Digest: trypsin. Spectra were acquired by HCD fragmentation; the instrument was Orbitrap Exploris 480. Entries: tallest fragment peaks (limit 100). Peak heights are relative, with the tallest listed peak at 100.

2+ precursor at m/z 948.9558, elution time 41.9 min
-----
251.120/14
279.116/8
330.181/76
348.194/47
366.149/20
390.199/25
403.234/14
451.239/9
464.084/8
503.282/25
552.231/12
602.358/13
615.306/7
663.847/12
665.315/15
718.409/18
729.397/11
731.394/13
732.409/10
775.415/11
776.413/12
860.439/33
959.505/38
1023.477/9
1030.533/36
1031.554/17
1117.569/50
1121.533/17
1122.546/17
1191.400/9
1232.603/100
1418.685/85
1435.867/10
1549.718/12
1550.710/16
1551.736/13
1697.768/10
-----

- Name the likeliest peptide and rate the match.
  ISFMWDSAVEEVLGDAK
Assignment confidence: near certain, 99%
Could also be: none found

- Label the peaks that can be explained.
  y12	1232.60
y13	1418.69
b3-H2O	330.18
y11	1117.57
b3	348.19
y9	959.51
y10	1030.53
y8	860.44
y5	503.28
y4	390.20
internal SFM	366.15
y14 M+1	1550.71
b5	665.32
internal FM-CO	251.12
y6	602.36
y7	731.39
y14	1549.72
internal SFMW	552.23
internal FM	279.12

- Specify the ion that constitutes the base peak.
  The signal at m/z 1232.603 is annotated y12: the last 12 residues (DSAVEEVLGDAK), charge 1+.

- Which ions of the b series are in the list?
  b3 and b5.